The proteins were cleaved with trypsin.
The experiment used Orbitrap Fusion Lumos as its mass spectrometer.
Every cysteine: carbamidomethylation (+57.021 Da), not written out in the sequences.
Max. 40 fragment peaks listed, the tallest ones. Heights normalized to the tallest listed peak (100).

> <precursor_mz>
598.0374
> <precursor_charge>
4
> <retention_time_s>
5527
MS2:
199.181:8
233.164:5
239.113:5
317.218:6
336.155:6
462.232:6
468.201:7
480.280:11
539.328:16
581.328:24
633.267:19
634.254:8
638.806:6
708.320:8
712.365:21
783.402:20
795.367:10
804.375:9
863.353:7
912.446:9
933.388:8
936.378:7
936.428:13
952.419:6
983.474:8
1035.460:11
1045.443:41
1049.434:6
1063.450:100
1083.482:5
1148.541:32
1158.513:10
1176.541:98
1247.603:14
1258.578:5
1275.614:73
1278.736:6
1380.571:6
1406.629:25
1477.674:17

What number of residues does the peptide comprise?
The peptide has 21 residues.

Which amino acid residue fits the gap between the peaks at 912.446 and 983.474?
They sit 71.028 apart, and that matches alanine (A) (residue mass 71.037).

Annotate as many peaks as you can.
m/z 239.113: HT internal
m/z 317.218: y3
m/z 336.155: TYA internal
m/z 468.201: b8++
m/z 480.280: y4
m/z 581.328: y5
m/z 712.365: y6
m/z 783.402: y7
m/z 912.446: y8
m/z 983.474: y9
m/z 1035.460: a9
m/z 1045.443: b9-H2O
m/z 1063.450: b9
m/z 1148.541: a10
m/z 1158.513: b10-H2O
m/z 1176.541: b10
m/z 1247.603: a11
m/z 1258.578: b11-NH3
m/z 1275.614: b11
m/z 1406.629: b12
m/z 1477.674: b13

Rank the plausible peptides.
TEHTQNHSQIVMAEAMTYAVK
ID confidence: almost certain
Alternative assignments: none in contention